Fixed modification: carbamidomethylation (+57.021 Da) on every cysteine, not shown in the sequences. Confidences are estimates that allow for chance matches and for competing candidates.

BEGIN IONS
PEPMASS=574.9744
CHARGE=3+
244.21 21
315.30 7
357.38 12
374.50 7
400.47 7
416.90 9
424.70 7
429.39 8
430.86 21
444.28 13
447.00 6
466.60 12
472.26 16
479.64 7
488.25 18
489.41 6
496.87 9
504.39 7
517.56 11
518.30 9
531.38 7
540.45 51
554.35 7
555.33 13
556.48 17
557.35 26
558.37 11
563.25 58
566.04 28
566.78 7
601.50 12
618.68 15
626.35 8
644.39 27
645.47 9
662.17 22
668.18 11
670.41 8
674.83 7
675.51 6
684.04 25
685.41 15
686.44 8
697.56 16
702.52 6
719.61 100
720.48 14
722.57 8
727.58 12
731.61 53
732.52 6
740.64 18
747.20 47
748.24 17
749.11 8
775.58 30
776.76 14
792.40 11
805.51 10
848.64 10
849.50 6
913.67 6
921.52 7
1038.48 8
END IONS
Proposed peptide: LGSMVGVSSGYIQSLPK (0.99)
Modified residues: none | Molecular formula: C76H127N19O24S | Matched intensity: 39%
Peak annotations:
- 731.61: b(15)-H2O++
- 540.45: y(10)++
- 644.39: b(7)+
- 684.04: b(14)++
- 244.21: y(2)+
- 488.25: b(5)+
- 740.64: b(15)++
- 685.41: y(6)+
- 618.68: y(12)++
- 555.33: y(5)-NH3+
- 444.28: y(4)+
- 357.38: y(3)+ or b(8)-H2O++
- 668.18: y(13)++
- 805.51: y(16)++
- 848.64: y(7)+
- 645.47: b(7)+ isotope
- 496.87: y(9)++
- 626.35: b(7)-H2O+
- 686.44: y(6)+ isotope
- 429.39: b(10)-H2O++
- 1038.48: b(11)+
- 674.83: b(14)-H2O++
- 554.35: y(5)-H2O+
- 424.70: y(7)++
- 531.38: y(10)-H2O++
- 849.50: y(7)+ isotope
- 489.41: b(5)+ isotope

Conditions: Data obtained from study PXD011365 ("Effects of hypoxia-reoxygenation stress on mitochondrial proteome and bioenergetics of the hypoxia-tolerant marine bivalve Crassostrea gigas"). The sample was prepared from Magallana gigas. Conditions of this sample: material: gill mitochondria; extract: phosphoprotein-enriched mitochondrial proteins. Enzymatic digestion was performed using trypsin. Fragment tolerance: 0.5 m/z.